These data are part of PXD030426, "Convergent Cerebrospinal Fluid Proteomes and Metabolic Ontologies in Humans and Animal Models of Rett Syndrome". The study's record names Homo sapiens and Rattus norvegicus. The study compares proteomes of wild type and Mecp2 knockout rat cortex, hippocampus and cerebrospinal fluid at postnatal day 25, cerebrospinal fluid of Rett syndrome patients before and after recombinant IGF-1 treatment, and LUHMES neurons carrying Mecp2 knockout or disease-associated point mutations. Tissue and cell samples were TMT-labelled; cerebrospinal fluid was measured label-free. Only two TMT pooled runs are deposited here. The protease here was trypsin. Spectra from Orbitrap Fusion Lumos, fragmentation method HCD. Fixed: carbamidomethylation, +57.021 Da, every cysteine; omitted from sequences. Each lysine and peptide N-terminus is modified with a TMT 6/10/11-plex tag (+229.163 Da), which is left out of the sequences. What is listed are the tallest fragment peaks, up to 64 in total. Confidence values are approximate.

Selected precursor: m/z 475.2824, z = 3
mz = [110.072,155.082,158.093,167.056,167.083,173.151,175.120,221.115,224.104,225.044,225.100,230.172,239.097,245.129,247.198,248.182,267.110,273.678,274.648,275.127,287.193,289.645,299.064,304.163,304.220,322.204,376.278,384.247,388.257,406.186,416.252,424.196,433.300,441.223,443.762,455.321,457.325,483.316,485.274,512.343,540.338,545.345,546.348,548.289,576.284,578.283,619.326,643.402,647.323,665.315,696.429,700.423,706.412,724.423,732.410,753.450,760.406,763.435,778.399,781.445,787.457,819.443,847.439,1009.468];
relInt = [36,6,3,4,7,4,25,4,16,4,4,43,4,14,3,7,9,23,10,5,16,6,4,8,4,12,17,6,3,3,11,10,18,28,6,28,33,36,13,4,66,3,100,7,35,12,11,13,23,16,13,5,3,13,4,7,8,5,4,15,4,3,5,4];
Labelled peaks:
y(1) +K: 376.278
y(2) +G: 433.300
y(3) +P[Oxidation]: 546.348
y(3)(2+): 273.678
y(4) +P: 643.402
y(4)(2+): 322.204
y(5) +G: 700.423
y(6) +S: 787.457
b(1) +G: 287.193
b(2) +P: 384.247
b(3) +V: 483.316
b(4) +G: 540.338
b(6) +PS: 724.423
b(7) +G: 781.445
b(6)-H2O: 706.412
b(7)-H2O: 763.435
a(3): 455.321
a(4): 512.343
a(6): 696.429
a(7): 753.450
int GP: 155.082
intact tag: 230.172
Leading candidate: GPVGPSGPP[Oxidation]GK, probability 0.90
Modifications: oxidation on P9
Error: +1.2 ppm
Bonds covered: 10 of 10
Protein: Collagen alpha-1(III) chain (COL3A1, P02461)
Protein's organism: Homo sapiens
Residues whose order the peaks leave open: none